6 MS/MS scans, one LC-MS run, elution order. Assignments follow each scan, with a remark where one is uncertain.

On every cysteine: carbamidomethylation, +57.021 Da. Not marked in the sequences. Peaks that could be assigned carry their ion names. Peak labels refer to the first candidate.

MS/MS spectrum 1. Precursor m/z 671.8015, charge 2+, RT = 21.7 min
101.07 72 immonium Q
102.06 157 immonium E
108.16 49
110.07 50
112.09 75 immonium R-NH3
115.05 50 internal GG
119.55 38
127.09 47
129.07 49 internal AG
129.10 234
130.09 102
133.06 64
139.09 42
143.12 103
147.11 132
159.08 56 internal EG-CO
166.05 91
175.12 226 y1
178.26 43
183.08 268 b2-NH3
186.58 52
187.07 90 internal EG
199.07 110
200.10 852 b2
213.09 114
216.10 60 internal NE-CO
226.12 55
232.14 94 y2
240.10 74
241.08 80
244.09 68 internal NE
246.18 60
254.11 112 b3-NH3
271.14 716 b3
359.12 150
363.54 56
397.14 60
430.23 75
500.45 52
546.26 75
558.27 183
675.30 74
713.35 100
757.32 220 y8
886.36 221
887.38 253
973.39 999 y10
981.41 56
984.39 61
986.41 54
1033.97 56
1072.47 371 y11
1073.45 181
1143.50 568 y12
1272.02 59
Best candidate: AQAVSED(-18.01)AGGNEGR - 70%; else AQAVSEDAGGNE(-18.01)GR - 15%
Same sequence; the site is what is uncertain.

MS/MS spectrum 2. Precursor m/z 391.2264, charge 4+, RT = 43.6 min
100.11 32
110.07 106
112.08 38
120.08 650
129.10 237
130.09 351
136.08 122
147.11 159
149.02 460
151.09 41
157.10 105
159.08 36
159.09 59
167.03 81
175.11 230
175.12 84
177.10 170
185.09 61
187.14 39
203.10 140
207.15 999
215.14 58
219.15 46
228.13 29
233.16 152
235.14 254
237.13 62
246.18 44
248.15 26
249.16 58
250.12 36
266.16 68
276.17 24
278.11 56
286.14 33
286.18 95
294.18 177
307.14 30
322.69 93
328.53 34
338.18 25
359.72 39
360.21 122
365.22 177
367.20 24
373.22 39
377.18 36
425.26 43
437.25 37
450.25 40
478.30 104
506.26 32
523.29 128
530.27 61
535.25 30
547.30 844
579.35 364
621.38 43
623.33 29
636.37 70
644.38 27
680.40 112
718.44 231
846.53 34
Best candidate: no reliable match

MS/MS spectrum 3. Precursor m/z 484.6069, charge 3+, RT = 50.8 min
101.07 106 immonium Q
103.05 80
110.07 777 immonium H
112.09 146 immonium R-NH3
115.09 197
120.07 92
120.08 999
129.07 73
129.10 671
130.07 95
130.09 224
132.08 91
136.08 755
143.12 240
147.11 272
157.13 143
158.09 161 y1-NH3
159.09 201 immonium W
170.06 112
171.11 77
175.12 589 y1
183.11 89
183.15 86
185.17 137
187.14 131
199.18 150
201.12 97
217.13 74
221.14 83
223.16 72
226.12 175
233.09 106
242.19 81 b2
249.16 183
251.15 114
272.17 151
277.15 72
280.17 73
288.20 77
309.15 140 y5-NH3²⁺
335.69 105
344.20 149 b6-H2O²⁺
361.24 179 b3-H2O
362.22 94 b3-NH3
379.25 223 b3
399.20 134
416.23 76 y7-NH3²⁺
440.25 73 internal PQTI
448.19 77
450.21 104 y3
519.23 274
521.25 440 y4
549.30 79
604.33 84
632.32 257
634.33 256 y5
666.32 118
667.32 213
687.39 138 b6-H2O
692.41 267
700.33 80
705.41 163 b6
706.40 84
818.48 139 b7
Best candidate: KIHPQTIIAGW(+31.99)R - 90%

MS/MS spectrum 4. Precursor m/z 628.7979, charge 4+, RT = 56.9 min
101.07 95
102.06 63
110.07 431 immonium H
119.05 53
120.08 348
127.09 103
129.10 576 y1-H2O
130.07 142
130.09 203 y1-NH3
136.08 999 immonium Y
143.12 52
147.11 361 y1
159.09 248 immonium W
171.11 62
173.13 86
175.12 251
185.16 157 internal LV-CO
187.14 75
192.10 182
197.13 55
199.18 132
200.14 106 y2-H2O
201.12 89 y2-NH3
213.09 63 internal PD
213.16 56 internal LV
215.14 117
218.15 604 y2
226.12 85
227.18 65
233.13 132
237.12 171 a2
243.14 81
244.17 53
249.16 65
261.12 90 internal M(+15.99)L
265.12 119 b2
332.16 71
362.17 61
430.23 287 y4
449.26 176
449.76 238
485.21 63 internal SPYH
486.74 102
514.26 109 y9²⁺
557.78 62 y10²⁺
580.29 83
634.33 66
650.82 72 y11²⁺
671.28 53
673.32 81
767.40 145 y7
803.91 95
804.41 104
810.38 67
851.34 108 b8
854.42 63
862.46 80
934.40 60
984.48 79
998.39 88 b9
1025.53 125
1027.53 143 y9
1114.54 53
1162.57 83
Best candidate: YTDKDNGGM(+15.99)LVWSPYHSIPDAK with an M+2 precursor - 90%

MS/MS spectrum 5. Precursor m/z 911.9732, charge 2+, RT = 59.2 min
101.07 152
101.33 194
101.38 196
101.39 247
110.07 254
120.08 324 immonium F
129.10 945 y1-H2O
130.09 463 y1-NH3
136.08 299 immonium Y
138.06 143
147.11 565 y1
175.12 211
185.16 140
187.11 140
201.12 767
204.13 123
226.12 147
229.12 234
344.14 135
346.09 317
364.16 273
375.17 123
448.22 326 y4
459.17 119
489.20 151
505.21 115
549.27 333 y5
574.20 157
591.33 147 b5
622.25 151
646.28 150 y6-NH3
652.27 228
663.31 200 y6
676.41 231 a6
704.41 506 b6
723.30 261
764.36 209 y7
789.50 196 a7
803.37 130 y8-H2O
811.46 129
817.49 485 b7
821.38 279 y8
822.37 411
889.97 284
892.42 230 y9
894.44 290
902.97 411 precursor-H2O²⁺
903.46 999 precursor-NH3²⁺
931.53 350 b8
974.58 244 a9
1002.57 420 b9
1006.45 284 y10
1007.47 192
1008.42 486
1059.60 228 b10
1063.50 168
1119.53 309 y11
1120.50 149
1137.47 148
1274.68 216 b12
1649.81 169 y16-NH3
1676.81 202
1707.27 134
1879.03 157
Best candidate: RVYATILNAGTNTD(-18.01)GFK - 80%; else RVYATILNAGTNT(-18.01)DGFK - 5%
Same sequence; the site is what is uncertain.

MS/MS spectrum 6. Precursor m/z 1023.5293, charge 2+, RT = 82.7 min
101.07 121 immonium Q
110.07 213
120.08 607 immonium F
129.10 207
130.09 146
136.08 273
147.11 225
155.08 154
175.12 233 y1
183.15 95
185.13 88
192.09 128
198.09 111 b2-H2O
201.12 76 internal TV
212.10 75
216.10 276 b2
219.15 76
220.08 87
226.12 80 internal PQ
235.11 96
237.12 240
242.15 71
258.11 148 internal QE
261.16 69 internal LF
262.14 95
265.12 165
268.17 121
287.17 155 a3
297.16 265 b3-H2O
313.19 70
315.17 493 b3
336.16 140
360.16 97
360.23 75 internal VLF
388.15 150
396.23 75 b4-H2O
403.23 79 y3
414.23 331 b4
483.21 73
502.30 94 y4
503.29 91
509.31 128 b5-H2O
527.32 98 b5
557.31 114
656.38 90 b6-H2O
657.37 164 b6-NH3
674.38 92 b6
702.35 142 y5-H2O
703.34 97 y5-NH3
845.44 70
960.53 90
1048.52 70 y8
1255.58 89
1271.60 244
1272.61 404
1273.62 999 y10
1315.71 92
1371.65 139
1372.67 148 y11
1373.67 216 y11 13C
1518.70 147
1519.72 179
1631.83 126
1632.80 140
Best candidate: NTVVLFVPQQEAW(+31.99)VVER - 90%

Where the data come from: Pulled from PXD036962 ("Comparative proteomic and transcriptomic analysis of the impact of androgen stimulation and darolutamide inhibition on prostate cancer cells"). Biological source: Homo sapiens. Androgen-sensitive VCaP prostate cancer cells were stimulated with the synthetic androgen R1881 and treated with the AR antagonist darolutamide, and profiled by label-free proteomics at two time points. The study compares protein responses with transcript responses to androgen stimulation and AR inhibition. VCaP cells lysed in 5% SDS, trypsin digestion (S-trap), high-pH reverse phase fractionation into 6 fractions, 2 h nanoLC-MS/MS on Q Exactive Plus, label-free quantification with MaxQuant. The sample: strain: VCaP; material: prostate cancer cell line. The proteins had been digested by trypsin. Instrument and fragmentation method: Q Exactive Plus, HCD.